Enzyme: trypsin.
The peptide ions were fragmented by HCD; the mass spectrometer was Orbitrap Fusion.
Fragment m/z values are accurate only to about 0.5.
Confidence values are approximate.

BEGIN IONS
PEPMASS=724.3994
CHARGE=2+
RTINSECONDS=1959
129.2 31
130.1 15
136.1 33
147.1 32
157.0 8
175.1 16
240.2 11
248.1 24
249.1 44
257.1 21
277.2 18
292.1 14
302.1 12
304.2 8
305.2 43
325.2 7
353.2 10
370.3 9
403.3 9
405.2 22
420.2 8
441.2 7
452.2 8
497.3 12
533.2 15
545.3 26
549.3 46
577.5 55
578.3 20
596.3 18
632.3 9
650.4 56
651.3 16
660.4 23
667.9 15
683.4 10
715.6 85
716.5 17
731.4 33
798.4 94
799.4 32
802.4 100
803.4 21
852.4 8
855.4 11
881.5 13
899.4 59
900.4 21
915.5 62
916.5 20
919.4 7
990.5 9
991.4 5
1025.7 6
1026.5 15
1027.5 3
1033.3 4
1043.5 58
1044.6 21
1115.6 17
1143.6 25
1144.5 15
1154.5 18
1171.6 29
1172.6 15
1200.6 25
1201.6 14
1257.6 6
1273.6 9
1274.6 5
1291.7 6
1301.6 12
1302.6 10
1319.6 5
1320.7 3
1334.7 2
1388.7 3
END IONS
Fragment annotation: y7 = 802.4, precursor-H2O^2 = 715.6, y8 = 915.5, y9 = 1043.5, a2 = 249.1, imm Y = 136.1, y6 = 731.4, y10 = 1171.6, y4 = 545.3, y5 = 660.4, b3 = 405.2, y9 M+1 = 1044.6, y7 M+1 = 803.4, y8 M+1 = 916.5, b2 = 277.2, y10-NH3 = 1154.5, y1 = 175.1, y11^2 = 667.9, y10 M+1 = 1172.6, b4 = 533.2, y9-NH3 = 1026.5, b11 = 1273.6, y1-H2O = 157.0, y2 = 304.2, y9-H2O = 1025.7, b11 M+1 = 1274.6, y9-NH3 M+1 = 1027.5, y11 = 1334.7
Possible peptides:
1) LYQQLAADLKER: near certain, 99%
Mods: none
Elemental formula: C64H106N18O20
Error: +0.8 ppm
Neutral mass: 1446.784 Da